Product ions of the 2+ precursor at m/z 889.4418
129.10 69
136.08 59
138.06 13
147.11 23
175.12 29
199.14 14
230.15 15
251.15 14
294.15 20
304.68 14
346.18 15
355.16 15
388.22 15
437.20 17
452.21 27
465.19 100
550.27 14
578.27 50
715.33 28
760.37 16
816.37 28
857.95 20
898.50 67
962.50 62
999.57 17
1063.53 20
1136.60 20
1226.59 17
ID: C[+39.9949]AIHLHTPATAAVSAM[+15.9949]K [unlikely, 35%]; else other [likely, 65%]
Neutral mass: 1776.869 Da
Matched peaks:
129.10 69 y1-H2O
136.08 59 ?
138.06 13 ?
147.11 23 y1
175.12 29 ?
199.14 14 ?
230.15 15 y2-CH4SO
251.15 14 int(IH)
294.15 20 y2
304.68 14 ?
346.18 15 ?
355.16 15 ?
388.22 15 y4-CH4SO
437.20 17 a4
452.21 27 y4
465.19 100 b4
550.27 14 ?
578.27 50 b5
715.33 28 b6
760.37 16 ?
816.37 28 b7
857.95 20 ?
898.50 67 y10-CH4SO
962.50 62 y10
999.57 17 ?
1063.53 20 y11
1136.60 20 y12-CH4SO
1226.59 17 ?

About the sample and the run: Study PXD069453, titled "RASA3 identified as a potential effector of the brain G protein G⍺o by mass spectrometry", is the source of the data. The sample under study is from Mus musculus. Experimental condition: material: whole brain lysate immunoprecipitate; treatment: anti-Gαo IP, GTPγS; dose: 100 µM nucleotide; extract: gel plug in-gel tryptic digest. Digested with trypsin. MS instrument: Q Exactive Plus.